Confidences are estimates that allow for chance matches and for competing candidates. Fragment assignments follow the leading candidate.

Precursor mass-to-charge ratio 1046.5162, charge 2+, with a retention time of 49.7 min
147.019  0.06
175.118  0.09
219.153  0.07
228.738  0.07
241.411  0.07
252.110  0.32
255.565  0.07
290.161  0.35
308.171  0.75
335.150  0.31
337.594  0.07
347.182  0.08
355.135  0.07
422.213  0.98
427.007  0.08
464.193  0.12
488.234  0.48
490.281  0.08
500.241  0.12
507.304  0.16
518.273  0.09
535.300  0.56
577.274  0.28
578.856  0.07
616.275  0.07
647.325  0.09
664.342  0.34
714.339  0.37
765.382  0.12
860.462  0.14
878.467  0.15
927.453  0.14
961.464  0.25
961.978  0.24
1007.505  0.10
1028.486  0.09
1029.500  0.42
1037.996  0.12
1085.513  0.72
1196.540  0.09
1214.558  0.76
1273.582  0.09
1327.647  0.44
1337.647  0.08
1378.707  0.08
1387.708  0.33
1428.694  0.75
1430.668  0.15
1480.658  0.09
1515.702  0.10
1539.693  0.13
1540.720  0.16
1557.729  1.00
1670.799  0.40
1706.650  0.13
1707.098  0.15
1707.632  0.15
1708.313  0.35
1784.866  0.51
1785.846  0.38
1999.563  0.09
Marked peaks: 175.118 (y1), 335.150 (y2), 464.193 (y3), 577.274 (y4), 714.339 (y5), 927.453 (y7), 1028.486 (y8), 1085.513 (y9), 1214.558 (y10), 1327.647 (y11), 1428.694 (y12), 1557.729 (y13), 1670.799 (y14), 1784.866 (y15), 961.464 (y16(2+)), 308.171 (b3), 422.213 (b4), 535.300 (b5), 664.342 (b6), 765.382 (b7), 878.467 (b8), 1007.505 (b9), 1378.707 (b13), 1196.540 (y10-18), 1539.693 (y13-18), 1540.720 (y13-17), 290.161 (b3-18), 518.273 (b5-17), 647.325 (b6-17), 860.462 (b8-18), 507.304 (a5), 1037.996 (prec-17(2+)), 252.110 (int(HN))
Ranking:
* GLHNIETIEGTNVHLEC[+57.0215]R - 99%
PTMs: carbamidomethylation on C17; Formula: C87H142N28O30S; Precursor mass error: +0.5 ppm; Explained intensity: 72%; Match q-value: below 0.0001; Organism: Drosophila melanogaster; Order taken from the database: G1-L2, N12-V13

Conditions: Sampled organism(s): Drosophila melanogaster. The sample: material: flight muscle. Cleaved with trypsin. Spectra were acquired by HCD fragmentation; the instrument was Q Exactive HF.